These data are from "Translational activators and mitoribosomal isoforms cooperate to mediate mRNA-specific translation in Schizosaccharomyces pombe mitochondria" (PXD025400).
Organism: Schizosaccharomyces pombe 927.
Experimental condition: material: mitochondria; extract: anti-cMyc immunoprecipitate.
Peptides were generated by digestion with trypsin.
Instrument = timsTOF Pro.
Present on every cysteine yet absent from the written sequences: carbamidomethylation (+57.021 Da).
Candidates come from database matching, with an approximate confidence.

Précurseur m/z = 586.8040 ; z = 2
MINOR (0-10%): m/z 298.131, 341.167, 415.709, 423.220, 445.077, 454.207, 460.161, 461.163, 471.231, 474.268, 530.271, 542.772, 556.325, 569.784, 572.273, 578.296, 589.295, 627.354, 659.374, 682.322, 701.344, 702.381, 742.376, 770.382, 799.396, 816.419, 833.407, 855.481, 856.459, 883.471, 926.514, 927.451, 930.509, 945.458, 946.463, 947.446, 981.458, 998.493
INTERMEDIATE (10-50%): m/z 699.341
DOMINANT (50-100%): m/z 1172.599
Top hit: ARENIDALDR
Certainty: very high
Next best: none
Molecular formula: C47H81N17O18
Theoretical neutral mass: 1171.5945 Da
Explained intensity: 84%
Bond coverage: 8 of 9
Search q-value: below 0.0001
Protein: Probable proline dehydrogenase, mitochondrial (SPCC70.03c, O74524)
Position in protein: 466-475
Species: Schizosaccharomyces pombe
Observed mass: 1171.593 Da
Residues whose order the peaks leave open: A1-R2
Peak assignments:
| m/z | ion |
|---|---|
| 1172.599 | prec |
| 699.341 | b6 |
| 474.268 | y4 |
| 998.493 | b9 |
| 589.295 | y5 |
| 816.419 | y7 |
| 770.382 | b7 |
| 702.381 | y6 |
| 883.471 | b8 |
| 542.772 | y9-NH3(2+) |
| 454.207 | b4-NH3 |
| 471.231 | b4 |
| 578.296 | prec-NH3(2+) |
| 682.322 | b6-NH3 |
| 927.451 | y8-H2O |
| 945.458 | y8 |
| 341.167 | b6-H2O(2+) |
| 799.396 | y7-NH3 |
| 572.273 | y5-NH3 |
| 981.458 | b9-NH3 |